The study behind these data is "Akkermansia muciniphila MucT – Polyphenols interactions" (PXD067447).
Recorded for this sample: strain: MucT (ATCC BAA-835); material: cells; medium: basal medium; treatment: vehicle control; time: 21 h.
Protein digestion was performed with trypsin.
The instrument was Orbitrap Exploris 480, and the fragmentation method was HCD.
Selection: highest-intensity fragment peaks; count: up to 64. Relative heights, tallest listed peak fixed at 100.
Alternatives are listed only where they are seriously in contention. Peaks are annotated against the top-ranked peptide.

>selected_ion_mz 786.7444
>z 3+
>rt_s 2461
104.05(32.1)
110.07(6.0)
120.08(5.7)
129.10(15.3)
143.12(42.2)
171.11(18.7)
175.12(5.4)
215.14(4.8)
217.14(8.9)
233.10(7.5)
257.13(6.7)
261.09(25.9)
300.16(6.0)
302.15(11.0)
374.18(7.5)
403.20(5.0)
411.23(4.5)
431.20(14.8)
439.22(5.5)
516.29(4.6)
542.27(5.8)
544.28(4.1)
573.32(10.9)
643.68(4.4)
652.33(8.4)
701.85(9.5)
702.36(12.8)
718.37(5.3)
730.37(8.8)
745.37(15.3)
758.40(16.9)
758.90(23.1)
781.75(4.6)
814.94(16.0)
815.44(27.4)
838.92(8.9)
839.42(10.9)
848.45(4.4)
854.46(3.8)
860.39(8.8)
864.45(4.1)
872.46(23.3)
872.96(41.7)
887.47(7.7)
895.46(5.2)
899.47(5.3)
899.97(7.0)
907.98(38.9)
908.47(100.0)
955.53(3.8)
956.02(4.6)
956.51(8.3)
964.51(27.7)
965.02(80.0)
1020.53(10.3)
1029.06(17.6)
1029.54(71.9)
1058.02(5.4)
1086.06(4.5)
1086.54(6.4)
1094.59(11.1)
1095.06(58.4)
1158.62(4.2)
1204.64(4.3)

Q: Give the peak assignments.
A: 104.05: imm(M), 143.12: a2, 171.11: b2, 175.12: y1, 300.16: int. LAD, 302.15: b3, 374.18: int. IME, 403.20: a4, 431.20: b4, 516.29: a5, 544.28: b5, 573.32: y4, 652.33: y11²⁺, 701.85: y12²⁺, 702.36: y12²⁺ isotope, 745.37: y6, 758.40: y13²⁺, 758.90: y13²⁺ isotope, 814.94: y14²⁺, 815.44: y14²⁺ isotope, 860.39: y7, 872.46: y15²⁺, 872.96: y15²⁺ isotope, 899.47: y16-NH3²⁺, 907.98: y16²⁺, 956.51: b9, 964.51: y17²⁺, 1020.53: y18-NH3²⁺, 1086.06: y19-NH3²⁺

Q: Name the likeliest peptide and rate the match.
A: GIMELADILVVTKDDGDNRQR
Estimated confidence: very strong